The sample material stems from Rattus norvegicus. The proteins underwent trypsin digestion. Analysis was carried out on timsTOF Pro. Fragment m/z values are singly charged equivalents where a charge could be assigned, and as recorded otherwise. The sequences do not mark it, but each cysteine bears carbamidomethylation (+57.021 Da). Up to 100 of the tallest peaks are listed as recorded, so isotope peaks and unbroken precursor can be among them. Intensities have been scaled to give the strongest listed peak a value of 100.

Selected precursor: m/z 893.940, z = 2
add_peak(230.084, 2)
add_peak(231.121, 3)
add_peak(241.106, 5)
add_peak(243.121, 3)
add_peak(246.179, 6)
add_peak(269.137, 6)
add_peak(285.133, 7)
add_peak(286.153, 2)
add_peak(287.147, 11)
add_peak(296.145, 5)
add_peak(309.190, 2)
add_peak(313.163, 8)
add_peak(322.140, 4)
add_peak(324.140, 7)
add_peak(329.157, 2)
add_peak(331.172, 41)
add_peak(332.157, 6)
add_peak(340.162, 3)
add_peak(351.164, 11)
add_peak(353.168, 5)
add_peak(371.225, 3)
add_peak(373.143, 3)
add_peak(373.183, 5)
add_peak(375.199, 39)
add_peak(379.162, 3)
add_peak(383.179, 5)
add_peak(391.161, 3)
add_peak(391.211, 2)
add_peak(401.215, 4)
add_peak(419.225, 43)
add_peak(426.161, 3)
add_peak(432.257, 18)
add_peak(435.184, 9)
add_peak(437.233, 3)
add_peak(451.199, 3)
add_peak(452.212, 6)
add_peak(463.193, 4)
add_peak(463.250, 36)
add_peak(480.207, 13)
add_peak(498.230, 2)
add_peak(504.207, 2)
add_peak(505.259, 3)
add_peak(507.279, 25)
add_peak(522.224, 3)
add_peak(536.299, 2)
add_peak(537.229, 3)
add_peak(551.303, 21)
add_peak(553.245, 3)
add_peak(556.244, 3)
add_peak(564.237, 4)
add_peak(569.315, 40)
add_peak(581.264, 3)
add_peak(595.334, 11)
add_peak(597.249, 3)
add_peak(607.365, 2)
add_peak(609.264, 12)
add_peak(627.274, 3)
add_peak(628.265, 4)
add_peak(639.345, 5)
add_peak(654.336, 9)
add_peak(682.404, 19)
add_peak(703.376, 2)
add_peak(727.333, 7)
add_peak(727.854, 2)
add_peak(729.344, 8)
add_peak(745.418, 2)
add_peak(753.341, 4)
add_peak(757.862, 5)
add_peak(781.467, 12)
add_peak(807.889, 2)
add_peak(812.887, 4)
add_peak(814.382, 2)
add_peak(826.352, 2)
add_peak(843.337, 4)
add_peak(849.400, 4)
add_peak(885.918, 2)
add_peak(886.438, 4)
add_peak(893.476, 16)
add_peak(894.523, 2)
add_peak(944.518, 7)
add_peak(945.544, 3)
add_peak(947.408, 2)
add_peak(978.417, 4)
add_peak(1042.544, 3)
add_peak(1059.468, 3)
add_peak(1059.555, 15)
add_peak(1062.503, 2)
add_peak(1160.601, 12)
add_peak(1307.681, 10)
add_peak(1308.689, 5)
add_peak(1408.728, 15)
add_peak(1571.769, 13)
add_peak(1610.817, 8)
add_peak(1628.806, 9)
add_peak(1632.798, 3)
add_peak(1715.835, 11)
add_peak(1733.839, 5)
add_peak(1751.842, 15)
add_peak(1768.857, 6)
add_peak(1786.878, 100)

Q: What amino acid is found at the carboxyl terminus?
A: Lysine, K.

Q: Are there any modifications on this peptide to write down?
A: No, nothing to report.

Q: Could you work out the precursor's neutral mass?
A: Neutral mass = 2 × (m/z − 1.00728) = 1785.865 Da.

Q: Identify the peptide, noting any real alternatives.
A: ASGYTFTSYYISWIK, probability 99%

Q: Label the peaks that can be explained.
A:
351.164,a4
379.162,b4
452.212,a5
480.207,b5
609.264,b6-H2O
627.274,b6
654.336,y10++
849.400,y14-H2O++
978.417,b9
1042.544,y8-NH3
1059.555,y8
1160.601,y9
1307.681,y10
1308.689,y10 iso1
1408.728,y11
1571.769,y12
1610.817,y13-H2O
1628.806,y13
1715.835,y14
1786.878,precursor

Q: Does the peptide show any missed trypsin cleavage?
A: No missed sites.

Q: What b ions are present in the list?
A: b4, b5, b6 and b9.

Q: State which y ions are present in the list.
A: y8, y9, y10, y11, y12, y13 and y14.